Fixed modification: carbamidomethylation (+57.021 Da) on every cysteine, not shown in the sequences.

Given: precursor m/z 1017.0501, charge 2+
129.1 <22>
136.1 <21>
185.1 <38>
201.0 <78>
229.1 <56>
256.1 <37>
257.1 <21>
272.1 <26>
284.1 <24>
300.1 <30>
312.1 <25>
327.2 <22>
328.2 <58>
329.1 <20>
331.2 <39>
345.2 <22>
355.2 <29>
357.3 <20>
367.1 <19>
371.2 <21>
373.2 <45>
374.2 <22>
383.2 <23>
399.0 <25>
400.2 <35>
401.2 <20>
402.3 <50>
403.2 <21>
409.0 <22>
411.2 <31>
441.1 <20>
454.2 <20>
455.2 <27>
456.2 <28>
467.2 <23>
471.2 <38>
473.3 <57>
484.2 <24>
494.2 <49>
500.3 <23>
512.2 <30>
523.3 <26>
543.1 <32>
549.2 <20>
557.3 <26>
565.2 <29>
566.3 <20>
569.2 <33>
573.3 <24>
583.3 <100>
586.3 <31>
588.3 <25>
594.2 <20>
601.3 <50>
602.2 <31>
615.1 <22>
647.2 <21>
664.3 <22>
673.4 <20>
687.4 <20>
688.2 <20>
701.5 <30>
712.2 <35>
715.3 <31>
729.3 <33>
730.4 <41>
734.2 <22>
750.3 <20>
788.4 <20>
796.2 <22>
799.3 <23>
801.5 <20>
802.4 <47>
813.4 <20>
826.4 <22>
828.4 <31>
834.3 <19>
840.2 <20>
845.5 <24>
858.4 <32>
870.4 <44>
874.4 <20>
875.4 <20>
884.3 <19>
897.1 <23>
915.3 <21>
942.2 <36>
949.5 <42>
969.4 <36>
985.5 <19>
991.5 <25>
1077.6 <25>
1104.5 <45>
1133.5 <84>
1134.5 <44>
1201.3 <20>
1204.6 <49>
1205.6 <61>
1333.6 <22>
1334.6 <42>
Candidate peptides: {"DIVTTAVEAGQFNTLAAALK": "99%"}
Modified residues: none
Mass error: +0.8 ppm
Backbone bonds with an ion: 12 of 19
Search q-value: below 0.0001
Protein: Beta-Ig-H3/fasciclin (Tery_3373, Q10Z49)
Organism: Trichodesmium erythraeum
Peak annotations:
y3: 331.2
y4: 402.3
y5: 473.3
y6: 586.3
y7: 687.4
y8: 801.5
y11: 1133.5
y12: 1204.6
y13: 1333.6
b2: 229.1
b3: 328.2
b6: 601.3
y1-H2O: 129.1
y5-NH3: 456.2
b4-H2O: 411.2
b5-H2O: 512.2
b6-H2O: 583.3
a2: 201.0
a3: 300.1
a6: 573.3
y11 iso1: 1134.5

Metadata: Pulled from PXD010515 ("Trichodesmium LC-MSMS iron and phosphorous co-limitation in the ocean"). The material is from Trichodesmium erythraeum IMS101. Enzyme: trypsin. Measured on Orbitrap Fusion. Fragment masses are of low resolution, good to about 0.5 m/z.